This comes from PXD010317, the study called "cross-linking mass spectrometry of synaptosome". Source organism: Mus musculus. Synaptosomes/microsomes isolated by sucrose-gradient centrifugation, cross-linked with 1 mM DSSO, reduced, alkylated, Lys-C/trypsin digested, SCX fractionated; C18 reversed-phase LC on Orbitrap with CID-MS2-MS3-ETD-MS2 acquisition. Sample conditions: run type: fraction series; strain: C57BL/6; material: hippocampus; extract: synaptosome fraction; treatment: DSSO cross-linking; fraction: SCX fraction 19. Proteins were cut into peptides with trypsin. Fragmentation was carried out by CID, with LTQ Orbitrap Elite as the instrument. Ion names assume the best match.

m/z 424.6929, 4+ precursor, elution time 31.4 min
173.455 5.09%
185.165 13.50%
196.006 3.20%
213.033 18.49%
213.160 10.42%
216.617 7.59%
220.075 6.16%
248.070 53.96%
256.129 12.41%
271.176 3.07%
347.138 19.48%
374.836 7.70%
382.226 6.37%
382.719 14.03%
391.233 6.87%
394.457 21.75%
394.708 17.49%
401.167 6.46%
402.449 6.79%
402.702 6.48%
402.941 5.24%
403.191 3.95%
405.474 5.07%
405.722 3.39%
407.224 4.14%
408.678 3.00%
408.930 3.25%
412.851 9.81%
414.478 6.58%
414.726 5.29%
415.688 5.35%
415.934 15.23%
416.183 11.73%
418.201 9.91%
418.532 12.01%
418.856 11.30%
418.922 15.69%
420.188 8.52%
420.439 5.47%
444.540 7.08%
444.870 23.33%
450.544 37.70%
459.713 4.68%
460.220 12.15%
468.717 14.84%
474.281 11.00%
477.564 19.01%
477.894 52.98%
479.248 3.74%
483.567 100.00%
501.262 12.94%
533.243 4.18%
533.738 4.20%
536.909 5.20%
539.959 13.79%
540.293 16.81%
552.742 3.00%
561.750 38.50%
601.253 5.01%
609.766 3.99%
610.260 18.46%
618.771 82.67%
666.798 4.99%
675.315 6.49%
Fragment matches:
468.717 → y7++
533.243 → y8++ +E
561.750 → y9++ +G
374.836 → y9+++
618.771 → y10++ +N
412.851 → y10+++
675.315 → y11++ +I
450.544 → y11+++
483.567 → y12+++ +V
536.909 → y13+++ +C(cam)
248.070 → b2 +SC(cam)
347.138 → b3 +V
460.220 → b4 +I
459.713 → y7-H2O++
552.742 → y9-H2O++
609.766 → y10-H2O++
610.260 → y10-NH3++
666.798 → y11-NH3++
220.075 → a2
420.188 → precursor-H2O++++
420.439 → precursor-NH3++++
185.165 → int VI-CO
213.160 → int VI
Match: SC(cam)VINGEEHEQTHR
Posterior probability: 99%
Next best: none close
Bonds covered: 7 of 13
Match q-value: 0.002
Stretches of unproven order: E8-R14